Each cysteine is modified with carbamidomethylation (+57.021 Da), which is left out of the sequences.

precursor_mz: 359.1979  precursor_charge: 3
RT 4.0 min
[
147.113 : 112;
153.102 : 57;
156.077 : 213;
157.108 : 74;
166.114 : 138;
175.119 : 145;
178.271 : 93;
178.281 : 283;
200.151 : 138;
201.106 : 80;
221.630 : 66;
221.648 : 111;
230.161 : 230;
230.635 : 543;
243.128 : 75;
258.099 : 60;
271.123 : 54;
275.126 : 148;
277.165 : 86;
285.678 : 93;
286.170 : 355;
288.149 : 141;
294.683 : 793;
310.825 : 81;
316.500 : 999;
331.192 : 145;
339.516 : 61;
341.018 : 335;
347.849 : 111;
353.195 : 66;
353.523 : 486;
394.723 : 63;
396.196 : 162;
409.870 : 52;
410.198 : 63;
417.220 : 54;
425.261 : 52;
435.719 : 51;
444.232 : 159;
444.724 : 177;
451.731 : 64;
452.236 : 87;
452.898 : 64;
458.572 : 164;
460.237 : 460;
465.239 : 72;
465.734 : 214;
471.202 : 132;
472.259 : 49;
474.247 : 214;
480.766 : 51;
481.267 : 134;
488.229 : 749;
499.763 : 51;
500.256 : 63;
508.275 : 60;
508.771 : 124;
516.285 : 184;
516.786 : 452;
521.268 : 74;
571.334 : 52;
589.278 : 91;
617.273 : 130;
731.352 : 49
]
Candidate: RMAEERRK
Confidence: 98%
Modified residues: none
Theoretical neutral mass: 1074.5716 Da
Intensity explained: 40%
Bond coverage: 4 of 7
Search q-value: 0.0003
Precursor neutral mass: 1074.572 Da
Residues whose order the peaks leave open: R1-M2, A3-E4
Fragment assignments: 147.113: y1; 221.648: y3-NH3^2; 230.161: y3^2; 271.123: b2-NH3; 285.678: y4-H2O^2; 286.170: y4-NH3^2; 288.149: b2; 294.683: y4^2; 331.192: a3; 353.195: precursor-H2O^3; 353.523: precursor-NH3^3; 394.723: y6^2; 451.731: y7-NH3^2; 460.237: a4; 465.239: b7^2; 471.202: b4-NH3; 488.229: b4; 571.334: y4-NH3; 589.278: a5; 617.273: b5

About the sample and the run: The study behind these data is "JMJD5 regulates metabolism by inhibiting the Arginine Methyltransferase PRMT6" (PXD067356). The study covers Homo sapiens and Mus musculus. The sample: genotype: JMJD5 catalytically dead mutant. Enzyme used for proteolysis: trypsin. Acquisition: HCD on Orbitrap Fusion Lumos.